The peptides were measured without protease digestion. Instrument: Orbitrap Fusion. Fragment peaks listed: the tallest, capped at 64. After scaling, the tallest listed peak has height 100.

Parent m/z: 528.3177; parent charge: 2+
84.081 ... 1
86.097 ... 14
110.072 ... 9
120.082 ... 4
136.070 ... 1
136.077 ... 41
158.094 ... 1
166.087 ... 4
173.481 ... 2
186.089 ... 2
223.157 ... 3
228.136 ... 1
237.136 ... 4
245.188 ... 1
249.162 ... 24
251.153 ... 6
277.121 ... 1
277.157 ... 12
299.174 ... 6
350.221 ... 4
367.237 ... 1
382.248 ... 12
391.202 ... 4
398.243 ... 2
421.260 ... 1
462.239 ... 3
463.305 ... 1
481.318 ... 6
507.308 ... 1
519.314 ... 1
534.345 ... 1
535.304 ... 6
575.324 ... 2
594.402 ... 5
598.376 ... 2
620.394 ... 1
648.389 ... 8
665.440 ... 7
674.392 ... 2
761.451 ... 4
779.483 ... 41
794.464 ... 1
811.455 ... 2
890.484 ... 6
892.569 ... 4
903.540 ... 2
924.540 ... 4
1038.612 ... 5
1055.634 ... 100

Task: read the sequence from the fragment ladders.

From precursor m/z 528.3177 and charge 2+, the neutral mass comes to 1054.621 Da.

y series, C-terminal end first, starting from the mass of water plus a proton (19.018):
y2 245.188: +226.170 = a mass that would fit L/I + L/I
y3 382.248: +137.060 = H
y4 481.318: +99.070 = V
y5 594.402: +113.084 = L/I
y6 665.440: +71.038 = A
y7 779.483: +114.043 = N
y8 892.569: +113.086 = L/I
From the last y ion to the intact peptide (MH+): 163.06 = Y

b series, N-terminal end first, starting from the mass of a proton (1.007):
b2 277.157: +276.150 = a gap that may be L/I + Y (this step gives no order)
b3 391.202: +114.045 = N
b4 462.239: +71.037 = A
b5 575.324: +113.085 = L/I
b6 674.392: +99.068 = V
b7 811.455: +137.063 = H
b8 924.540: +113.085 = L/I
Beyond the last b ion, up to the whole peptide (MH+, less water): 113.08 = L/I

With a calculated mass of 1054.618 Da, YLNALVHLI is the matched peptide. Note that the steps do not separate L from I.

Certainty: 99%
Matched peaks: 86.097 [Imm-L/I]; 110.072 [Imm-H]; 136.077 [Imm-Y]; 158.094 [internal-NA-CO]; 186.089 [internal-NA]; 223.157 [internal-HL-CO]; 228.136 [internal-LN]; 237.136 [internal-VH]; 245.188 [y2]; 249.162 [a2]; 251.153 [internal-HL]; 277.157 [b2]; 299.174 [internal-LNA]; 350.221 [internal-LVH]; 382.248 [y3]; 391.202 [b3]; 398.243 [internal-NALV]; 421.260 [internal-ALVH]; 462.239 [b4]; 463.305 [y4-H2O]; 481.318 [y4]; 519.314 [prec-H2O++]; 575.324 [b5]; 594.402 [y5]; 665.440 [y6]; 674.392 [b6]; 779.483 [y7]; 811.455 [b7]; 892.569 [y8]; 924.540 [b8]; 1055.634 [prec]